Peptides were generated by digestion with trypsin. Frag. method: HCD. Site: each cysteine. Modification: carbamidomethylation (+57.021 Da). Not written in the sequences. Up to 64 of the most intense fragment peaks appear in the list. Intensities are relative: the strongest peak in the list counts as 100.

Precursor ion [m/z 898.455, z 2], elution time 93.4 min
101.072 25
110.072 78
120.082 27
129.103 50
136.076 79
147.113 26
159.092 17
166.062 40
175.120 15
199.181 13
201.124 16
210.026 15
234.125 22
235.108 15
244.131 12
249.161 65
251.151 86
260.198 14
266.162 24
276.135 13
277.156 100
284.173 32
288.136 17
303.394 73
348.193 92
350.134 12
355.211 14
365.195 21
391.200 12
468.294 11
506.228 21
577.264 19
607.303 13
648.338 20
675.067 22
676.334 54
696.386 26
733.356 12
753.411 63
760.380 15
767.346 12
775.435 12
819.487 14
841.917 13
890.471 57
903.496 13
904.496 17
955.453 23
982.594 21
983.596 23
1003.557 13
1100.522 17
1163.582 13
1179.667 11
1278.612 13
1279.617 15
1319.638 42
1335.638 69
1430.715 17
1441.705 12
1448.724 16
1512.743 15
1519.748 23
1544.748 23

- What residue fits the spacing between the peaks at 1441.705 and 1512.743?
  The peaks are 71.038 apart, matching alanine (A) with residue mass 71.037.

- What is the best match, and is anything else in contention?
  - IYAIGDCIHGPMLAHK (99%)

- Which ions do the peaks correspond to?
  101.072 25 ?
110.072 78 H immonium
120.082 27 ?
129.103 50 y1-H2O
136.076 79 Y immonium
147.113 26 y1
159.092 17 ?
166.062 40 ?
175.120 15 ?
199.181 13 ?
201.124 16 ?
210.026 15 ?
234.125 22 ?
235.108 15 int. YA
244.131 12 ?
249.161 65 a2
251.151 86 int. IH
260.198 14 ?
266.162 24 y2-H2O
276.135 13 ?
277.156 100 b2
284.173 32 y2
288.136 17 ?
303.394 73 ?
348.193 92 b3
350.134 12 ?
355.211 14 y3
365.195 21 ?
391.200 12 ?
468.294 11 y4
506.228 21 ?
577.264 19 ?
607.303 13 ?
648.338 20 ?
675.067 22 ?
676.334 54 ?
696.386 26 y6
733.356 12 ?
753.411 63 y7
760.380 15 y14++
767.346 12 ?
775.435 12 ?
819.487 14 ?
841.917 13 y15++
890.471 57 y8
903.496 13 ?
904.496 17 ?
955.453 23 ?
982.594 21 ?
983.596 23 ?
1003.557 13 y9
1100.522 17 b10
1163.582 13 y10
1179.667 11 ?
1278.612 13 y11
1279.617 15 y11 M+1
1319.638 42 ?
1335.638 69 y12
1430.715 17 y13-H2O
1441.705 12 b13
1448.724 16 y13
1512.743 15 b14
1519.748 23 y14
1544.748 23 ?

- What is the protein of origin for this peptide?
  Dihydrolipoyl dehydrogenase (Dld, Q9VVL7), residues 345 to 360.

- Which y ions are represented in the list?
  y1, y2, y3, y4, y6, y7, y8, y9, y10, y11, y12, y13, y14 and y15.

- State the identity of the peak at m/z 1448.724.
  What appears at m/z 1448.724 is y13, namely the last 13 residues (IGDCIHGPMLAHK), charge 1+.

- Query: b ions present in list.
  b2, b3, b10, b13 and b14.